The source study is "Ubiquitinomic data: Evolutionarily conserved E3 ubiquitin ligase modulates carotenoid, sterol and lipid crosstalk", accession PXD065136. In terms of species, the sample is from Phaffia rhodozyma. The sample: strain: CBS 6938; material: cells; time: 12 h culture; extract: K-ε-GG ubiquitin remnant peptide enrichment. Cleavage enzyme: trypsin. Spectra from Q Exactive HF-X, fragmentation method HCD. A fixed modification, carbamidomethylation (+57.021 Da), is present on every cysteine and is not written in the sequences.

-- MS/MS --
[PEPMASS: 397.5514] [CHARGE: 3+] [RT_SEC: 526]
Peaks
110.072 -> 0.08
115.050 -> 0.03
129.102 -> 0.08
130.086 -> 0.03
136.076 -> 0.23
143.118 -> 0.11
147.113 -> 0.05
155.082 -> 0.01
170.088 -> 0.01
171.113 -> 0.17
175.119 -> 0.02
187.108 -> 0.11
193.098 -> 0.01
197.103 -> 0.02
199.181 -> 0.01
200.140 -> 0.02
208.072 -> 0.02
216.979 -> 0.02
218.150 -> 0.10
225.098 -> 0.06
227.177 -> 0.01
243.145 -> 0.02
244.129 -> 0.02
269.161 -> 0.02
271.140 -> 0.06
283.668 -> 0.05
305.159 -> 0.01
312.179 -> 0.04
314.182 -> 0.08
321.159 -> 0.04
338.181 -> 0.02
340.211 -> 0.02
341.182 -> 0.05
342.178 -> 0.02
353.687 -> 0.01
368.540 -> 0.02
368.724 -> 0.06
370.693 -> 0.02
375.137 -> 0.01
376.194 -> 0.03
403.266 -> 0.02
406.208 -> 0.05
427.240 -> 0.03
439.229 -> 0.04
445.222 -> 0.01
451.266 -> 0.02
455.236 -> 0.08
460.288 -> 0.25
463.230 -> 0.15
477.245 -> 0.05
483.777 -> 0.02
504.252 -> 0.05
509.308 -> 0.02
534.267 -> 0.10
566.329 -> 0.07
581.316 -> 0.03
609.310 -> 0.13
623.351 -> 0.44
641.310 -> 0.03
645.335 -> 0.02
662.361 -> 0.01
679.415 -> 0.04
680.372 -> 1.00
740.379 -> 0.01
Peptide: SHLLVHQSNR, probability 90%
Mods: none; Theoretical neutral mass: 1189.6316 Da; Error: +0.6 ppm; Matched intensity: 11%; Backbone bonds with an ion: 8 of 9; Species: Phaffia rhodozyma; Neutral mass: 1189.632 Da; Stretches of unproven order: S8-N9
Marked peaks:
* 110.07 = H immonium
* 225.10 = b2
* 504.25 = y4
* 321.16 = y5^2+
* 427.24 = y7^2+
* 376.19 = y3
* 641.31 = y5
* 197.10 = a2
* 368.54 = y9^3+
* 483.78 = y8^2+
* 338.18 = b3
* 370.69 = y6^2+
* 175.12 = y1
* 451.27 = b4
* 740.38 = y6